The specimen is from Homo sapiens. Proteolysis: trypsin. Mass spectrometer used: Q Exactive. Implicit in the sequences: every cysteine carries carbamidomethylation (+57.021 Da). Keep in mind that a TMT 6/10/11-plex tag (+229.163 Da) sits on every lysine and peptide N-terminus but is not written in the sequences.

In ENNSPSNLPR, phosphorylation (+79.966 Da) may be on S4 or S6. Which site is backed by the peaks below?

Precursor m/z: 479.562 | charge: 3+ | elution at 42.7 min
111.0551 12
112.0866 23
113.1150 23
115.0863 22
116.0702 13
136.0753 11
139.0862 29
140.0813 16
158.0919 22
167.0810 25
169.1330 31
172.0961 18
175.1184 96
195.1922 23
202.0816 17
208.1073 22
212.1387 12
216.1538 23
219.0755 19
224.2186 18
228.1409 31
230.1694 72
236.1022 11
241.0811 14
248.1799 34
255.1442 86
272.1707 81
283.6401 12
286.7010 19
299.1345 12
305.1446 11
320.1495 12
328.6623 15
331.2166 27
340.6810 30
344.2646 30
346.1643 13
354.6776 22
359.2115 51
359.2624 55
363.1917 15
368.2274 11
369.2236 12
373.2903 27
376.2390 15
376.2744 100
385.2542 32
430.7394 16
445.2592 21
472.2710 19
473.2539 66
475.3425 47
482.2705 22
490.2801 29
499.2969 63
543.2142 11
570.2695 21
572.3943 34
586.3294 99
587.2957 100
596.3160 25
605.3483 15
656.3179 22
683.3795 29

The site is S4, that is, ENNS(ph)PSNLPR. Modification at S4 explains y5 at 586.3294 and y6 at 683.3795; modification at S6 does not.

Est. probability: 99%
Fragment matches:
175.1184 → y1
272.1707 → y2
385.2542 → y3
499.2969 → y4
586.3294 → y5
683.3795 → y6
359.2115 → b1
473.2539 → b2
587.2957 → b3
158.0919 → y1-NH3
255.1442 → y2-NH3
368.2274 → y3-NH3
482.2705 → y4-NH3
570.2695 → b3-NH3
656.3179 → b4-H3PO4
331.2166 → a1
445.2592 → a2
202.0816 → int. SN
299.1345 → int. PSN
112.0866 → imm(R-NH3)
230.1694 → intact tag